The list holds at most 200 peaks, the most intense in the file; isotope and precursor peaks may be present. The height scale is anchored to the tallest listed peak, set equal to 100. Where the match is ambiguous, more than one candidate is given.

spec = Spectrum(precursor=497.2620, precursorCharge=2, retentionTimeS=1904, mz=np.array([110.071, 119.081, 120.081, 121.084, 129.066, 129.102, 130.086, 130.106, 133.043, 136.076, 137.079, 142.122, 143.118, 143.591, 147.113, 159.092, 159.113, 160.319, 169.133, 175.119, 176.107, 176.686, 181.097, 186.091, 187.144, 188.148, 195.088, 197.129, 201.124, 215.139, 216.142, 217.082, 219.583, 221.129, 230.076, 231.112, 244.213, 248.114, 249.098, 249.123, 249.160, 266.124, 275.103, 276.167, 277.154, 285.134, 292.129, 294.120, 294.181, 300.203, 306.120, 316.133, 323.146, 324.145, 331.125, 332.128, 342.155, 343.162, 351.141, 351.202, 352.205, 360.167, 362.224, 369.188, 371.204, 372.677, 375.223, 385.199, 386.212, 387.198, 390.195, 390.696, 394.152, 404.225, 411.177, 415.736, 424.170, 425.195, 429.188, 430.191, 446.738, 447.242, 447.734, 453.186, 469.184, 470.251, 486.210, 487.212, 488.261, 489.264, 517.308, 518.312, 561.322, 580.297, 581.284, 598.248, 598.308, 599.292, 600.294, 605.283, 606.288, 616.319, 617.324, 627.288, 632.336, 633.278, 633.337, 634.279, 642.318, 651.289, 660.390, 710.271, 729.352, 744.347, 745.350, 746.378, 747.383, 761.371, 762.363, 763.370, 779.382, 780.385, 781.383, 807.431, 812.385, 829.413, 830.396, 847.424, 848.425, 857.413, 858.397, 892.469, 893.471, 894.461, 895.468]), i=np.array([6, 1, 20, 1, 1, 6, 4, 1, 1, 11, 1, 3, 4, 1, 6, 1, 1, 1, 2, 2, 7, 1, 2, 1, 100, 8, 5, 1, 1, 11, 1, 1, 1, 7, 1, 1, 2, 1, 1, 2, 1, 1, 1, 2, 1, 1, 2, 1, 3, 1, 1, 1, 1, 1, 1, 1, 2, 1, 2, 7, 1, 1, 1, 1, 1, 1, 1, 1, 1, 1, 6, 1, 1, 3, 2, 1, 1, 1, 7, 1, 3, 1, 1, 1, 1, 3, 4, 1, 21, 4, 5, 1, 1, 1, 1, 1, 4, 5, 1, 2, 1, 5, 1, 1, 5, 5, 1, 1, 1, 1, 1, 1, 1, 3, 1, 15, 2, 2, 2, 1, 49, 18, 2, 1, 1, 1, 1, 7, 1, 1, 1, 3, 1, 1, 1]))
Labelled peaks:
- 147.113: y1
- 294.181: y2
- 351.202: y3
- 488.261: y4
- 616.319: y5
- 779.382: y6
- 390.195: y6²⁺
- 892.469: y7
- 446.738: y7²⁺
- 215.139: b2
- 129.102: y1-H2O
- 130.086: y1-NH3
- 277.154: y2-NH3
- 470.251: y4-H2O
- 599.292: y5-NH3
- 762.363: y6-NH3
- 197.129: b2-H2O
- 187.144: a2
- 195.088: internal-HG
- 266.124: internal-QH
- 292.129: internal-YQ
- 323.146: internal-QHG
- 342.155: internal-HGF
- 429.188: internal-YQH
- 486.210: internal-YQHG
- 110.071: H immonium
- 120.081: F immonium
- 136.076: Y immonium
- 121.084: F immonium M+1
- 130.106: y1-H2O M+1
- 137.079: Y immonium M+1
- 188.148: a2 M+1
- 216.142: b2 M+1
- 343.162: internal-HGF M+1
- 352.205: y3 M+1
- 390.696: y6²⁺ M+1
- 430.191: internal-YQH M+1
- 447.242: y7²⁺ M+1
- 487.212: internal-YQHG M+1
- 489.264: y4 M+1
- 600.294: y5-NH3 M+1
- 617.324: y5 M+1
- 763.370: y6-NH3 M+1
- 780.385: y6 M+1
- 781.383: y6 M+2
- 893.471: y7 M+1
Assignment: TIYQHGFK
P(correct): 99%
Modified residues: none | Molecular formula: C47H68N12O12 | Precursor mass error: +1.5 ppm | Intensity explained: 71% | Bonds covered: 7 of 7 | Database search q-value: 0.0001 | Order taken from the database: none

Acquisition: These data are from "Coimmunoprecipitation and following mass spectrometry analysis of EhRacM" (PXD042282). Organism of origin: Entamoeba histolytica HM-1:IMSS. Recorded for this sample: strain: HM-1:IMSS; material: trophozoites; genotype: empty vector (pEhEx-HA mock); treatment: DSP crosslinking; medium: BIS medium; extract: anti-HA co-immunoprecipitation eluate. The proteins underwent trypsin digestion. Instrument used: Orbitrap Fusion Lumos.